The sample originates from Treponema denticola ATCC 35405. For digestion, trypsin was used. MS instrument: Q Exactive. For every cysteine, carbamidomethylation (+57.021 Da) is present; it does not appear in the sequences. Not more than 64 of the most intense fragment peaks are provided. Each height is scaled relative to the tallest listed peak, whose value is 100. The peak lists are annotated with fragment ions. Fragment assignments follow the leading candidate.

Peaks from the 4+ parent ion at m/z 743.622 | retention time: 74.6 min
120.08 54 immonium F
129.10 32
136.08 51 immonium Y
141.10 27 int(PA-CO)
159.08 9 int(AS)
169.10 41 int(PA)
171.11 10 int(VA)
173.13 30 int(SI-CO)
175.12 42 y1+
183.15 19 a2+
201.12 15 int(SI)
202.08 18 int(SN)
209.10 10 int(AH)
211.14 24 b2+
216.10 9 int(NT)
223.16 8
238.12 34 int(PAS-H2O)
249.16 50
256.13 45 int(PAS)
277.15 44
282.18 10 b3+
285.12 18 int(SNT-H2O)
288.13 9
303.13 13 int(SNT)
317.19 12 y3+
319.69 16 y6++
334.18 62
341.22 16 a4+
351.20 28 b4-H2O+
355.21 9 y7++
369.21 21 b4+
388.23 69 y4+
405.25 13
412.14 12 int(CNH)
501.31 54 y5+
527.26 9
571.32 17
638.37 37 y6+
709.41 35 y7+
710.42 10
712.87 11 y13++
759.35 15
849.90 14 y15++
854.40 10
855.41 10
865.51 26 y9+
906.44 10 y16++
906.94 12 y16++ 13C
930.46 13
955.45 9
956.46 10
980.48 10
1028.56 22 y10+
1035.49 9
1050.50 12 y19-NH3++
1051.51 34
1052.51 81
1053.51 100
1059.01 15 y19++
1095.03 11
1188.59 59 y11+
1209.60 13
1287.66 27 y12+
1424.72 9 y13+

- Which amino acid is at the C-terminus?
  It is arginine (R).

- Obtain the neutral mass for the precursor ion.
  Take the m/z, subtract 1.00728, multiply what remains by 4, and you get 2970.459 Da.

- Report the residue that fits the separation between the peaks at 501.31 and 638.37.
  The residue matching the gap of 137.06 is histidine (H), residue mass 137.06.

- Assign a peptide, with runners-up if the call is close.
  IPASISNTAGTFICNHVCYGVAHIAAAR, probability 0.99

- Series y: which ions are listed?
  y1, y3, y4, y5, y6, y7, y9, y10, y11, y12, y13, y15, y16 and y19.

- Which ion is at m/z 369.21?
  m/z 369.21 represents b4+, namely the first 4 residues (IPAS), charge 1+.

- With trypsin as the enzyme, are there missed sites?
  No missed cleavages.

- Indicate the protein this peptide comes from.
  Pyrrolidone-carboxylate peptidase (pcp, Q73RB6), residues 128 to 155.